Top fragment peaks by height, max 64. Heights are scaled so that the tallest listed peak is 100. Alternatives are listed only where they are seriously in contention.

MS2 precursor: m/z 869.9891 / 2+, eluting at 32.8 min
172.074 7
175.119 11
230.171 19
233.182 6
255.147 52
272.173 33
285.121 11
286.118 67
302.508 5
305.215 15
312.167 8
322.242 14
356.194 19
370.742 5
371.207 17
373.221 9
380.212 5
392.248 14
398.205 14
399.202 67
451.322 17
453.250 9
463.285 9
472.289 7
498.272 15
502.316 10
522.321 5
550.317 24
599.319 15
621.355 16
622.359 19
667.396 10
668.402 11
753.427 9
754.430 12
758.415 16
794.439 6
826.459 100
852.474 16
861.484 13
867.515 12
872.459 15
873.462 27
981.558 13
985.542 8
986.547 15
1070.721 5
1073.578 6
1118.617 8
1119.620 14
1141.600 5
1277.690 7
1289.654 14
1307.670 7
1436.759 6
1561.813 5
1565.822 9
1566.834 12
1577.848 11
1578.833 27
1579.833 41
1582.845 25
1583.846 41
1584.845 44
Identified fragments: 451.322 (y1) | 667.396 (y3) | 754.430 (y4) | 867.515 (y5) | 981.558 (y6) | 1118.617 (y7) | 392.248 (b1) | 463.285 (b2) | 550.317 (b3) | 621.355 (b4) | 758.415 (b5) | 872.459 (b6) | 985.542 (b7) | 1141.600 (b9-H2O) | 522.321 (a3) | 305.215 (tag ion)
ID: [TMTpro]-SASAHNLSSEK[TMTpro]
Assignment confidence: very high, 99%
PTMs: a TMTpro tag on the N-terminus and a TMTpro tag on K11 | Molecular formula: C61[13C]14H125N17[15N]4O25 | Error: +7.5 ppm | Share of listed intensity explained: 18% | Bonds covered: 9 of 10 | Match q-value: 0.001 | From protein: Metabotropic glycine receptor (Gpr158, Q8C419) | Position in protein: 879-889 | Species: Mus musculus

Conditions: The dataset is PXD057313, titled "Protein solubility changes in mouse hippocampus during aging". The analysed material came from Mus musculus. Conditions of this sample: run type: fraction series; material: hippocampus; fraction: 40. The digest was prepared with trypsin. Fragmentation: HCD; instrument: Orbitrap Exploris 480.